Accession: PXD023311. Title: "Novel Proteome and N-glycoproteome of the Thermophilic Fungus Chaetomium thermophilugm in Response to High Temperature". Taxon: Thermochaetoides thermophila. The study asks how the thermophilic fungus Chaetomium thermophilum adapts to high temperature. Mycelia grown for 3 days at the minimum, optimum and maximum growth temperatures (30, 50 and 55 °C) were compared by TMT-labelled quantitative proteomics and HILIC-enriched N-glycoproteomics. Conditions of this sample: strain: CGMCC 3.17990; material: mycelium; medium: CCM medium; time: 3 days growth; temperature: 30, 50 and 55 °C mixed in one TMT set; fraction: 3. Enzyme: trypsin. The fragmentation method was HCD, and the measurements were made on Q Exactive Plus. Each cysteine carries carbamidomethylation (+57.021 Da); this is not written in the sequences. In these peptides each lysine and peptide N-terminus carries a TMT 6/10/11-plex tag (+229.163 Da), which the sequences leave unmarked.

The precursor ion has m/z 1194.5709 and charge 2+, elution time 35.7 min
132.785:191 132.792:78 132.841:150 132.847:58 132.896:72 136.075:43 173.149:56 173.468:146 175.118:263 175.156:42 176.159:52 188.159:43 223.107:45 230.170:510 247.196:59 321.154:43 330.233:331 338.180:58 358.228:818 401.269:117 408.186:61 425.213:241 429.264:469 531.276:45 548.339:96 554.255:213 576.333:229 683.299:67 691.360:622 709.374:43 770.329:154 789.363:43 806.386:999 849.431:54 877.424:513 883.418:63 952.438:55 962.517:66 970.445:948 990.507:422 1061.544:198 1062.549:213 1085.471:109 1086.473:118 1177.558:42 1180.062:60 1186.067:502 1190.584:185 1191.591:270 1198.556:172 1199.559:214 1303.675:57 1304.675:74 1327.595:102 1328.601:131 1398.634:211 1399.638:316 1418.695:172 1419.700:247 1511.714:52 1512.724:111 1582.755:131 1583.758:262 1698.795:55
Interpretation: QAFDDAIAELDSLSEESYR (prob. 99%)
Mass error: -2.5 ppm
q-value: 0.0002
From protein: 14-3-3 domain-containing protein (CTHT_0054160, G0SBN0)
Taxon: Chaetomium thermophilum
Order taken from the database: none
Explained peaks:
mz,ion
136.08,Imm-Y
175.12,y1
230.17,tag ion
321.15,y2-NH3
330.23,a1
338.18,y2
358.23,b1
401.27,a2
408.19,y3-NH3
425.21,y3
429.26,b2
548.34,a3
554.26,y4
576.33,b3
683.30,y5
691.36,b4
770.33,y6
789.36,b5-NH3
806.39,b5
849.43,a6
877.42,b6
883.42,y7
952.44,y8-H2O
962.52,a7
970.45,y8
990.51,b7
1061.54,b8
1062.55,b8 isotope
1085.47,y9
1086.47,y9 isotope
1186.07,p-NH3²⁺
1190.58,b9
1191.59,b9 isotope
1198.56,y10
1199.56,y10 isotope
1303.68,b10
1304.68,b10 isotope
1327.60,y11
1328.60,y11 isotope
1398.63,y12
1399.64,y12 isotope
1418.70,b11
1419.70,b11 isotope
1511.71,y13
1582.76,y14